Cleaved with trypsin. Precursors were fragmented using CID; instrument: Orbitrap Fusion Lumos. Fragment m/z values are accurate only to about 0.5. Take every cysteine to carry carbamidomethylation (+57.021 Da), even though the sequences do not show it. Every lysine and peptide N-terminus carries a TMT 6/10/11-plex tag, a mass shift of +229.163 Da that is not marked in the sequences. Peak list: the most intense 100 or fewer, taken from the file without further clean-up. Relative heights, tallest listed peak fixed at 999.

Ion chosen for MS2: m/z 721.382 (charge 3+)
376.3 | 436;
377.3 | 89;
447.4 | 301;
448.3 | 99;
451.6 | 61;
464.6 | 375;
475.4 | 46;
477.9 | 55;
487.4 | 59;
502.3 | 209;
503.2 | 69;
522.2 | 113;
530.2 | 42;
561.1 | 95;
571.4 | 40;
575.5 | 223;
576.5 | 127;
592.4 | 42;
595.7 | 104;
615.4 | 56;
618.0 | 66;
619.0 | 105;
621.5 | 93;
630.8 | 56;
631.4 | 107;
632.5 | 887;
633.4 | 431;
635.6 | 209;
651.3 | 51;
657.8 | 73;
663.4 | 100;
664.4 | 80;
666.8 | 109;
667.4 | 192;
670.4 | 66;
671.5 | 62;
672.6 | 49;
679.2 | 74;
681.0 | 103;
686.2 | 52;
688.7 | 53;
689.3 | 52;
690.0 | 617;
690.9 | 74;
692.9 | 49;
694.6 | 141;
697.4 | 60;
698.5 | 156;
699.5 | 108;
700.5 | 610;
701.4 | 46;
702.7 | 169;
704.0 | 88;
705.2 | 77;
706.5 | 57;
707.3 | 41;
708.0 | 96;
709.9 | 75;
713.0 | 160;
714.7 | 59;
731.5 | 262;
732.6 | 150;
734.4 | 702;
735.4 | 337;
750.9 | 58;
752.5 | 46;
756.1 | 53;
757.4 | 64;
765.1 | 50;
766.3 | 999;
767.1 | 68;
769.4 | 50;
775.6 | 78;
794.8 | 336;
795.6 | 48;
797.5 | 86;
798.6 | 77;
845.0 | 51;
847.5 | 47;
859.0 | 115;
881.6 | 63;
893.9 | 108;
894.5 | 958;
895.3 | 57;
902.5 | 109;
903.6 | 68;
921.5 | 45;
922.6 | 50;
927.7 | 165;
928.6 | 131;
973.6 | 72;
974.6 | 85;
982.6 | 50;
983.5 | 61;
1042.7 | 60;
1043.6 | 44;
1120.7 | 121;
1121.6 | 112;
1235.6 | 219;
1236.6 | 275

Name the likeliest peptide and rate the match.
GM[Oxidation]GTAAPAAM[Oxidation]DPVVGQAK (0.99)

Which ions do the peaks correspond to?
376.3 y1 | 377.3 y1 13C | 447.4 y2 | 448.3 y2 13C | 464.6 y7²⁺ | 487.4 b9²⁺ | 561.1 b10²⁺ | 575.5 y3 | 592.4 b4 | 595.7 y9²⁺ | 615.4 y4-NH3 | 632.5 y4 | 633.4 y4 13C | 663.4 b5 | 666.8 y11²⁺ or b12²⁺ | 731.5 y5 | 732.6 y5 13C | 734.4 b6 | 735.4 b6 13C | 766.3 b14²⁺ | 794.8 b15²⁺ | 893.9 b17²⁺ | 902.5 b8 | 903.6 b8 13C | 927.7 y7 | 973.6 b9 | 1042.7 y8 | 1043.6 y8 13C | 1120.7 b10 | 1235.6 b11

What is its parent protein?
Nonsense-mediated mRNA decay factor SMG9 (SMG9, Q9H0W8), residues 153 to 170.

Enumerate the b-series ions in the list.
b4, b5, b6, b8, b9, b10, b11, b14, b15 and b17.

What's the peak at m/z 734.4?
At m/z 734.4 the ion is b6, which denotes the first 6 residues (GMGTAA), charge 1+.